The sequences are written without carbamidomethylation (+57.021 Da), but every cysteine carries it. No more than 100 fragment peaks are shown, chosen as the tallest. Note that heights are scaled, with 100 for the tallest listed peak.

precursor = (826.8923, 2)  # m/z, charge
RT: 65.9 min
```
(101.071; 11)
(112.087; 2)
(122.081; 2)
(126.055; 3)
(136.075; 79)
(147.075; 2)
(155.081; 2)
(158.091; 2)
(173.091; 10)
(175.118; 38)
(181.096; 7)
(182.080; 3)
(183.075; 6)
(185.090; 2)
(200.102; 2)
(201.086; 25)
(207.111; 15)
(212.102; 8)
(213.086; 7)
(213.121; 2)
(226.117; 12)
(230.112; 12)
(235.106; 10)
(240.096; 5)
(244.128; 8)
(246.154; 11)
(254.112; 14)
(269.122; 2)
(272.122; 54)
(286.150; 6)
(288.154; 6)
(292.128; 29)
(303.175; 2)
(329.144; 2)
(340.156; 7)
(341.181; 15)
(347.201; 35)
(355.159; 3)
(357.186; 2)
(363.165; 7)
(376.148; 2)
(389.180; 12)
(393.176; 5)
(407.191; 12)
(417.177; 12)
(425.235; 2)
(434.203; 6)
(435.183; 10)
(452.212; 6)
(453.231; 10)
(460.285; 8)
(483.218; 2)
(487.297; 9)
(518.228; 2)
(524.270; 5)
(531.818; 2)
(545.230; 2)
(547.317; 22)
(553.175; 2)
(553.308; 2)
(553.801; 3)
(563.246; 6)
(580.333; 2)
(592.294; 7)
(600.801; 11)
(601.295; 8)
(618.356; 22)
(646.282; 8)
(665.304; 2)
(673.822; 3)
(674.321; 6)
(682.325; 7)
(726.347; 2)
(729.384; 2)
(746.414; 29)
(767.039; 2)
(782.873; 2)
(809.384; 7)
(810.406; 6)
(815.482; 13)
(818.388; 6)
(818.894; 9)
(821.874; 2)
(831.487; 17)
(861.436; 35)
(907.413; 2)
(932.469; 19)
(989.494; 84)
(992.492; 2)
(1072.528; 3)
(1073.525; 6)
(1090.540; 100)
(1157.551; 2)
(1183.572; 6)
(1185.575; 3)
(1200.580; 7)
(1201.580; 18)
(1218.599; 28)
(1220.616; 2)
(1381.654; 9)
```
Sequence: EAAYQTGADQASITAR
Estimated probability: 0.99
Next best: n/a
Mods: none; Formula: C68H109N21O27; Calculated mass: 1651.7802 Da; Error: -6.1 ppm; Backbone bonds with an ion: 14 of 15; From protein: Diablo IAP-binding mitochondrial protein (DIABLO, Q9NR28); Taxon: Homo sapiens; Order taken from the database: E1-A2
Peak identities:
  101.071 Q immonium
  112.087 R-NH3 immonium
  136.075 Y immonium
  158.091 y1-NH3
  173.091 a2
  175.118 y1
  183.075 b2-H2O
  200.102 internal-QA
  201.086 b2
  207.111 internal-AY-CO
  212.102 internal-QT-H2O
  230.112 internal-QT
  235.106 internal-AY
  244.128 a3
  246.154 y2
  254.112 b3-H2O
  272.122 b3
  292.128 internal-YQ
  347.201 y3
  363.165 internal-AYQ
  393.176 internal-YQT
  407.191 a4
  417.177 b4-H2O
  434.203 internal-AAYQ
  435.183 b4
  460.285 y4
  545.230 b5-H2O
  547.317 y5
  563.246 b5
  600.801 y12-H2O 2+
  601.295 y12-NH3 2+
  618.356 y6
  646.282 b6-H2O
  682.325 y13-H2O 2+
  729.384 y7-NH3
  746.414 y7
  861.436 y8
  932.469 y9
  989.494 y10
  1072.528 y11-H2O
  1090.540 y11
  1200.580 y12-H2O
  1201.580 y12-NH3
  1218.599 y12
  1381.654 y13

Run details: The sample was obtained from Homo sapiens. The sample: material: colorectal tissue, microdissected cells (FFPE); clinical group: adenoma. Method used for fragmentation: HCD.